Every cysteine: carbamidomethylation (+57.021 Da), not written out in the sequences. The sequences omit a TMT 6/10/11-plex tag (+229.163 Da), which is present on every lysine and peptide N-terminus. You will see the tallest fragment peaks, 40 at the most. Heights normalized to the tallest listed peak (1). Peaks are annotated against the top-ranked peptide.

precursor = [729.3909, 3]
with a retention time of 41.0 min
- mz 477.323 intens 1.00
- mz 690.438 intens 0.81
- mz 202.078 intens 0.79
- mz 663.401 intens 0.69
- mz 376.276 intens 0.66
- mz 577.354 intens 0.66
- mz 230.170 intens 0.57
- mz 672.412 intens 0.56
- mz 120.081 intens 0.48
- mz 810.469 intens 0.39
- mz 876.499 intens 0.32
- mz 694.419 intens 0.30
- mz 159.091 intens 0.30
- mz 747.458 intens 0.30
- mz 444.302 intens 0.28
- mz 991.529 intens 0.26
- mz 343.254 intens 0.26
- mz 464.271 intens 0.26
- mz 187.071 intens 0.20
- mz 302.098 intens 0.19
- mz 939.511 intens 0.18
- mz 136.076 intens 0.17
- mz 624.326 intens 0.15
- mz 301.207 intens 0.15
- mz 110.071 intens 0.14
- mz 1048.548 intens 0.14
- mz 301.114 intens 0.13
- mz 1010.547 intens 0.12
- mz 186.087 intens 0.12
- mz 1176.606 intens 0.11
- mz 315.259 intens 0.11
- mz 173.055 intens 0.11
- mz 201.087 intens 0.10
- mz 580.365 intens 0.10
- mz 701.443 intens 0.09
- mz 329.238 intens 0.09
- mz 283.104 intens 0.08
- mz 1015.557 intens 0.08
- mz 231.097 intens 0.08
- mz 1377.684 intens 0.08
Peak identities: 120.081: F immonium, 136.076: Y immonium, 159.091: W immonium, 173.055: internal DG, 186.087: internal GQ, 187.071: internal GQ(deam), 201.087: internal AE, 230.170: cleaved tag, 301.114: internal DGQ, 301.207: b1, 302.098: internal GQ(deam)D, 376.276: y1, 464.271: b2, 477.323: y2, 577.354: b3, 663.401: y3, 690.438: b4, 747.458: b5, 810.469: y4, 876.499: b6, 939.511: y5, 991.529: b7, 1010.547: y6, 1048.548: b8, 1176.606: b9
What it could be:
1) AYLLGQ(deam)DGQAEFWTK	99%
Matched intensity: 73%
Bond coverage: 14 of 14
Protein: Copper-binding protein MbnP-like domain-containing protein (EU348_12590, A0A411DNM6)
Protein positions: 139-153

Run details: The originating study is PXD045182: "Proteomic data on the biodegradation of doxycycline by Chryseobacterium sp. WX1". Species of origin: Chryseobacterium sp. P567. Sample details: strain: WX1; material: cells; time: 24 h; medium: doxycycline degradation medium. The proteins were cleaved with trypsin. Instrument = Orbitrap Exploris 480; fragmentation = HCD.